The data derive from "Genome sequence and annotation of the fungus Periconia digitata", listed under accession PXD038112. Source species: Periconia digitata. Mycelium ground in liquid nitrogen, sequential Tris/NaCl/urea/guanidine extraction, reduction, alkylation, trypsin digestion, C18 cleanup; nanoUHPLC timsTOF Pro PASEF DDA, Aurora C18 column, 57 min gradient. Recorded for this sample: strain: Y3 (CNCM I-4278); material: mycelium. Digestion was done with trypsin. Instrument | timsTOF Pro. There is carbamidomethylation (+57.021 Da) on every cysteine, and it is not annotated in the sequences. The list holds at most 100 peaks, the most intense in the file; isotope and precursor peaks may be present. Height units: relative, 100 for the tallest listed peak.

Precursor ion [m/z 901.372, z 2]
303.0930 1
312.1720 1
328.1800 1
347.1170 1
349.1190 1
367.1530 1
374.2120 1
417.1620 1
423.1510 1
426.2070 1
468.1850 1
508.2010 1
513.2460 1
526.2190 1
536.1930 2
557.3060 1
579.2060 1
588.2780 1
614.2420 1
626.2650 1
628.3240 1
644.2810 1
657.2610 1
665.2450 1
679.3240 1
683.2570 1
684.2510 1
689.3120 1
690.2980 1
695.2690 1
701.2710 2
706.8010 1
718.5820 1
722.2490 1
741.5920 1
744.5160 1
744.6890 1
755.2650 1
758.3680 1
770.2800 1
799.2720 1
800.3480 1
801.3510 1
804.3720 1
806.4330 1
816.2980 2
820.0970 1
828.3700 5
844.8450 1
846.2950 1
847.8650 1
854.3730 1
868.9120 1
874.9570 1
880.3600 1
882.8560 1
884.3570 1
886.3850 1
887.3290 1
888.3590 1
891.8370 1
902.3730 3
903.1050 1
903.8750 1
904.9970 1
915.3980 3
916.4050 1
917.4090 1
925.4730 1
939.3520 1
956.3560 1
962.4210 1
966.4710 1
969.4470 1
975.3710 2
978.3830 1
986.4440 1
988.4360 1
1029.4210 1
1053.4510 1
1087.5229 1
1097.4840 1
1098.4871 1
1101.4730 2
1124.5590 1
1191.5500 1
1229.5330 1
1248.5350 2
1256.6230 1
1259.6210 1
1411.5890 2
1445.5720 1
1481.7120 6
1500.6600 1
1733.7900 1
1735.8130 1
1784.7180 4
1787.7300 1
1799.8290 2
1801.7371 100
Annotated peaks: 312.1720 = y2 +HR | 513.2460 = y4 +SN | 644.2810 = y5 +M | 828.3700 = y7 +PS | 915.3980 = y8 +S | 986.4440 = y9 +A | 1101.4730 = y10 +D | 1248.5350 = y11 +F | 1411.5890 = y12 +Y | 800.3480 = y14++ +TS | 701.2710 = b6 | 816.2980 = b7 +D | 887.3290 = b8 +A | 626.2650 = y5-H2O | 536.1930 = b5-H2O | 683.2570 = b6-H2O | 956.3560 = b9-H2O | 1801.7371 = precursor | 916.4050 = y8 iso1
Sequence: DSTSYFDASPSMSNHR
How sure: 90%
Other possibilities: none found
Bonds covered: 10 of 15
Precursor neutral mass: 1800.729 Da
Order not fixed by the main ion series: D1-S2, T3-S4, P10-S11, S13-N14, H15-R16